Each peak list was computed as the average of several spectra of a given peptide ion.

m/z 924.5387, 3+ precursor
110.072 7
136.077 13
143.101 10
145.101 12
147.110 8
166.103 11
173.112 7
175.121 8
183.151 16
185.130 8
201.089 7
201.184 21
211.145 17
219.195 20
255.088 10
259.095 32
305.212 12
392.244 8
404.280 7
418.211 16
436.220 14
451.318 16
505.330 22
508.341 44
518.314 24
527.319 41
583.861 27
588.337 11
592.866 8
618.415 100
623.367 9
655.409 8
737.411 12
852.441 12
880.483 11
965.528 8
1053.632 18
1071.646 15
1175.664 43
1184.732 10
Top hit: (itraq8)-SIIPPGTTLLAEVPLLDNN(deam)GK(itraq8) (0.99)
PTMs: an iTRAQ 8-plex tag on the N-terminus, deamidation on N19 and an iTRAQ 8-plex tag on K21
Calculated mass: 2770.5942 Da
Matched intensity: 57%
Bonds covered: 12 of 20
Species: Escherichia coli
Fragment assignments: 183.151 int(IP-CO), 185.130 int(LA), 201.089 int(AE), 211.145 int(IP), 305.212 tag ion, 392.244 b1, 418.211 y5-NH3++, 451.318 y1, 505.330 b2, 508.341 y2, 588.337 y8++, 618.415 b3, 623.367 y3, 737.411 y4, 852.441 y5, 965.528 y6, 1053.632 b8-H2O, 1071.646 b8, 1175.664 y8, 1184.732 b9

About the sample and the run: Organism(s): Escherichia coli. The fragments were produced by HCD.